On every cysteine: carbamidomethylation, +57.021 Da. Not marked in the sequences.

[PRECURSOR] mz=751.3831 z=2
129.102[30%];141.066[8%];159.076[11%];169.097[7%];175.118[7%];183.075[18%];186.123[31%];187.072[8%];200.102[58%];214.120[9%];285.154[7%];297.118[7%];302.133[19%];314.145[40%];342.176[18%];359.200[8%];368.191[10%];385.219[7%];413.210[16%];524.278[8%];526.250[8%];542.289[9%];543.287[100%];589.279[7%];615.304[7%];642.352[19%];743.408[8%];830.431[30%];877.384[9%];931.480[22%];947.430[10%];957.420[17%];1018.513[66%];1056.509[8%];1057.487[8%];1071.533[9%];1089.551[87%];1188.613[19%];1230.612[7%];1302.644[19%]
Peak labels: y1 at 175.12, y3 at 359.20, y5 at 543.29, y6 at 642.35, y7 at 743.41, y8 at 830.43, y9 at 931.48, y10 at 1018.51, y11 at 1089.55, y12 at 1188.61, y13 at 1302.64, b2 at 200.10, b3 at 314.15, b4 at 413.21, y3-NH3 at 342.18, y5-NH3 at 526.25, y11-H2O at 1071.53, b2-NH3 at 183.08, b3-NH3 at 297.12, a4 at 385.22, internal-AS-H2O at 141.07, internal-AS at 159.08, internal-NV-CO at 186.12, internal-NV at 214.12, internal-NVA at 285.15
Plausible peptides:
* AQNVASTSTVPSPSR	very high, 99%
PTMs: none | Chemical formula: C61H104N20O24 | Matched intensity: 79% | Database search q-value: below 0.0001 | Residues whose order the peaks leave open: A1-Q2, P11-S12, P13-S14

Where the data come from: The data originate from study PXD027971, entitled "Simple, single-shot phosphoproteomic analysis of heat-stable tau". Species listed for the study: Macaca mulatta and Rattus norvegicus. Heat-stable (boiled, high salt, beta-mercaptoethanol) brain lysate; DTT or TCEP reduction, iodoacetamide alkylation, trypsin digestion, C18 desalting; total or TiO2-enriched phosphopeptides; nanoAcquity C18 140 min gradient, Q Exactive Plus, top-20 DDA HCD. Sample details: material: dorsolateral prefrontal cortex; time: 7 years of age; age group: young; extract: heat-stable fraction, total lysate (unenriched). Protease: trypsin.